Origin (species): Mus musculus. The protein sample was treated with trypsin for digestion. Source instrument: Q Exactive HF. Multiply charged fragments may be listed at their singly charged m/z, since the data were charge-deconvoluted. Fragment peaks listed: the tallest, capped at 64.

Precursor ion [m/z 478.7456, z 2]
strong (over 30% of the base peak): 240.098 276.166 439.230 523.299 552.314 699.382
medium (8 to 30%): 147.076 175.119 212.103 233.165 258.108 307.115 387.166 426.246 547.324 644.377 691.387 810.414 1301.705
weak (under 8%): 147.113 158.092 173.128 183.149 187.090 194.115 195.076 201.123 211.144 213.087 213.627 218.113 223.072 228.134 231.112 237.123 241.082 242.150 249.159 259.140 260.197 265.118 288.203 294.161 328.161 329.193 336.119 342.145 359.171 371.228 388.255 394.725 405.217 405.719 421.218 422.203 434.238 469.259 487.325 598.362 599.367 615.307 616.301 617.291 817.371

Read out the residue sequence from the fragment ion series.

The neutral mass calculated from the precursor m/z 478.7456 and charge 2+ is 955.477 Da.

y ladder (C-terminus first), start = water + proton (19.018):
y1 175.119: +156.101 = R
y2 276.166: +101.047 = T
y3 439.230: +163.064 = Y
y4 552.314: +113.084 = L/I
y5 699.382: +147.068 = F
Step from the final y ion to the whole peptide (MH+): 257.10 = a gap that fits A + W, or E + Q (order open)

What the steps support is [257.10]FLYTR; they leave the rest open. Each L may be isoleucine.

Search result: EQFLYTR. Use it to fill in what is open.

257.10 = EQ (calculated 257.101)
Calculated mass 955.476 Da; observed 955.477 Da.

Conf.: 99%
Explained peaks:
158.092,y1-NH3
175.119,y1
237.123,internal-YT-CO
240.098,b2-H2O
241.082,b2-NH3
258.108,b2
259.140,y2-NH3
265.118,internal-YT
276.166,y2
387.166,b3-H2O
405.217,y6-H2O^2
421.218,y3-H2O
422.203,y3-NH3
439.230,y3
552.314,y4
699.382,y5
810.414,y6-NH3